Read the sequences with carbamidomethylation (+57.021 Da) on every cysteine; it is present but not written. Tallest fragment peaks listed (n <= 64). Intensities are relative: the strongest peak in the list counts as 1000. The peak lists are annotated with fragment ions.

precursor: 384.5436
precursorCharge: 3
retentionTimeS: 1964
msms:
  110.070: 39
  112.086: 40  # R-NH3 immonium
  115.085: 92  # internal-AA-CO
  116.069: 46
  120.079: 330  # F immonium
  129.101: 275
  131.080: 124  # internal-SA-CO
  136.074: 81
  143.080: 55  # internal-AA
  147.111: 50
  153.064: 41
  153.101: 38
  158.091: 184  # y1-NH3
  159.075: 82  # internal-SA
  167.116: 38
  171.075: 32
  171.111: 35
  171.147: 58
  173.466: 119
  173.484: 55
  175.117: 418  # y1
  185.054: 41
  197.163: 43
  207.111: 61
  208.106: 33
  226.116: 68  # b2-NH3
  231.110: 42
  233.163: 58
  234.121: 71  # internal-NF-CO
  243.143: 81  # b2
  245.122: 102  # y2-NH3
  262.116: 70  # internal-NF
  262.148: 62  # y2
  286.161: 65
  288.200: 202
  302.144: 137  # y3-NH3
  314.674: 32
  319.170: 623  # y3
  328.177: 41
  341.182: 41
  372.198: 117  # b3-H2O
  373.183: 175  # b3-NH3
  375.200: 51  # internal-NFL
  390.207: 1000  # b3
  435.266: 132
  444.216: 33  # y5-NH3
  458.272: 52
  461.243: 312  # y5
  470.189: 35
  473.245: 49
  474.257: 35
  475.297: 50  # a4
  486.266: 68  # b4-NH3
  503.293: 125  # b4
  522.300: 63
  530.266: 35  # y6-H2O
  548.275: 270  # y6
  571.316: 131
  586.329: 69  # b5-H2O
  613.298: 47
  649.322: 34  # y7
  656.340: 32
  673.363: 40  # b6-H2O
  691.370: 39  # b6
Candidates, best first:
#1 KNFLTSAAGSR [confident]
Calculated mass: 1150.6095 Da; Precursor error: -0.4 ppm; Share of listed intensity explained: 70%; Backbone bonds with an ion: 8 of 10; Neutral mass: 1150.609 Da; Order taken from the database: K1-N2

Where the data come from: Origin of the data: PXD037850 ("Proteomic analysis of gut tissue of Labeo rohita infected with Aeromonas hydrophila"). The sample is from Labeo rohita. SDS lysis, FASP trypsin digestion, C18 tip cleanup; 1 ug peptides on Easy-nLC 1200 with Orbitrap Fusion, 120 min gradient, DDA, label-free quantification. Sample details: material: intestine tissue; treatment: vehicle (PBS injection); time: 48 hours post infection. Protease: trypsin. The fragmentation method was HCD, and the measurements were made on Orbitrap Fusion.